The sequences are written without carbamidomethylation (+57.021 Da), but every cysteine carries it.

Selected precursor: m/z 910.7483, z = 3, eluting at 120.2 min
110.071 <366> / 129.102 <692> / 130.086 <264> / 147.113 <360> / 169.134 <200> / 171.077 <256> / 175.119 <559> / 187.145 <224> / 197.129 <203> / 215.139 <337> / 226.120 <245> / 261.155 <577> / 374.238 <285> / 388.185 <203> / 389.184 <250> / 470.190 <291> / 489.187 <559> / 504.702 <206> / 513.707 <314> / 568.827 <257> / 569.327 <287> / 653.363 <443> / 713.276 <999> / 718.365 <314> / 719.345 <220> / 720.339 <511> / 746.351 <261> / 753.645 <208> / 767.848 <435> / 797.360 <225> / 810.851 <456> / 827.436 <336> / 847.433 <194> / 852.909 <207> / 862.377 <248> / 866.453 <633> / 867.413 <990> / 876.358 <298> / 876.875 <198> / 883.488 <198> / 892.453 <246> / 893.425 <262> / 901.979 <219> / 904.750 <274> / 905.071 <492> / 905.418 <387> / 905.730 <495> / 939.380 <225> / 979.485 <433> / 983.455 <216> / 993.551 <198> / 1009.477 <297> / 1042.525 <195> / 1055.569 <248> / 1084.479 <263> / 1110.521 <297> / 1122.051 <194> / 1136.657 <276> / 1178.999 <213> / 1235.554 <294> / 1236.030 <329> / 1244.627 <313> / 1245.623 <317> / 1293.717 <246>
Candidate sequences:
  RCGDSHPESPVGFGHMSTTGCVLNK - fairly high, 90%
Modifications: only the fixed ones | Explained intensity: 42% | Bond coverage: 10 of 24 | From protein: Choline/ethanolaminephosphotransferase 1 (CEPT1, Q9Y6K0) | Residues: 10-34 | Organism: Homo sapiens | Neutral mass: 2729.223 Da | Residues whose order the peaks leave open: R1-D4, S5-H6, P7-E8, P10-H15, T18-V22
Peak annotations:
110.071 <366> <imm H> / 129.102 <692> <y1-H2O+> / 130.086 <264> <y1-NH3+> / 147.113 <360> <y1+> / 169.134 <200> <n/a> / 171.077 <256> <n/a> / 175.119 <559> <n/a> / 187.145 <224> <n/a> / 197.129 <203> <n/a> / 215.139 <337> <n/a> / 226.120 <245> <n/a> / 261.155 <577> <y2+> / 374.238 <285> <y3+> / 388.185 <203> <n/a> / 389.184 <250> <n/a> / 470.190 <291> <b8++> / 489.187 <559> <b4+> / 504.702 <206> <b9-H2O++> / 513.707 <314> <b9++> / 568.827 <257> <n/a> / 569.327 <287> <n/a> / 653.363 <443> <n/a> / 713.276 <999> <b6+> / 718.365 <314> <n/a> / 719.345 <220> <n/a> / 720.339 <511> <n/a> / 746.351 <261> <y14-NH3++> / 753.645 <208> <n/a> / 767.848 <435> <n/a> / 797.360 <225> <n/a> / 810.851 <456> <b15++> / 827.436 <336> <n/a> / 847.433 <194> <n/a> / 852.909 <207> <y16++> / 862.377 <248> <n/a> / 866.453 <633> <n/a> / 867.413 <990> <n/a> / 876.358 <298> <b16++> / 876.875 <198> <n/a> / 883.488 <198> <n/a> / 892.453 <246> <y8+> / 893.425 <262> <n/a> / 901.979 <219> <n/a> / 904.750 <274> <prec-H2O+++> / 905.071 <492> <prec-NH3+++> / 905.418 <387> <n/a> / 905.730 <495> <n/a> / 939.380 <225> <b8+> / 979.485 <433> <y9+> / 983.455 <216> <n/a> / 993.551 <198> <n/a> / 1009.477 <297> <y19++> / 1042.525 <195> <n/a> / 1055.569 <248> <n/a> / 1084.479 <263> <n/a> / 1110.521 <297> <y10+> / 1122.051 <194> <n/a> / 1136.657 <276> <n/a> / 1178.999 <213> <b22++> / 1235.554 <294> <b23++> / 1236.030 <329> <n/a> / 1244.627 <313> <n/a> / 1245.623 <317> <n/a> / 1293.717 <246> <n/a>

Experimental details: This sample is of Homo sapiens origin. Conditions of this sample: material: cell line; strain: SNU119. The enzyme used for digestion was trypsin. Fragmentation mode: HCD.